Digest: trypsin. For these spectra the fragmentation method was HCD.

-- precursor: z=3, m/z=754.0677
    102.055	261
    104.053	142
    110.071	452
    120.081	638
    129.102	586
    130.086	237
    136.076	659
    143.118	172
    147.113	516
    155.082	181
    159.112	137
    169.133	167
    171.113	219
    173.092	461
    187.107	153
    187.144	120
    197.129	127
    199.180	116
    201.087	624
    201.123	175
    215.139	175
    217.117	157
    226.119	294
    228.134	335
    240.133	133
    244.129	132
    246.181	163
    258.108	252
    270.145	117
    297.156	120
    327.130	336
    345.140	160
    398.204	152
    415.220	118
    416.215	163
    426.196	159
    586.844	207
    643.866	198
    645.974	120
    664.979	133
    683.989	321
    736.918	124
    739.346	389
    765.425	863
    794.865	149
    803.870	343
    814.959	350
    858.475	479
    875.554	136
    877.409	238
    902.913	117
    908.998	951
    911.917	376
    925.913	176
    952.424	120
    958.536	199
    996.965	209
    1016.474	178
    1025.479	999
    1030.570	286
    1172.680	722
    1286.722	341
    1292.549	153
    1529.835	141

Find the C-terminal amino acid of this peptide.
Lysine, i.e. K.

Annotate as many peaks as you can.
immonium E at 102.055; immonium F at 120.081; y1-18 at 129.102; y1-17 at 130.086; y1 at 147.113; int(SV-28) at 159.112; a2 at 173.092; int(SV) at 187.107; b2 at 201.087; int(VT) at 201.123; int(GSV-18) at 226.119; int(GSV) at 244.129; y2 at 246.181; b3 at 258.108; b4-18 at 327.130; b4 at 345.140; int(SVNP) at 398.204; b5-18 at 426.196; y10^2 at 586.844; y11^2 at 643.866; y13^2 at 736.918; y14^2 at 765.425; y15^2 at 814.959; y16^2 at 858.475; y7 at 875.554; y17^2 at 908.998; y18^2 at 958.536; y20^2 at 1030.570; y10 at 1172.680; y11 at 1286.722; y14 at 1529.835

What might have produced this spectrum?
- AEGSVTSVGSVNPAENFRVLVK - 0.99

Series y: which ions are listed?
y1, y2, y7, y10, y11, y13, y14, y15, y16, y17, y18 and y20.

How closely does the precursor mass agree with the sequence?
m/z (calc) = 754.0692; error = -2.1 ppm.

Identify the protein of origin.
X-ray repair cross-complementing protein 5 (XRCC5, P13010), residues 582 to 603.

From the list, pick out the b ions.
b2, b3 and b4.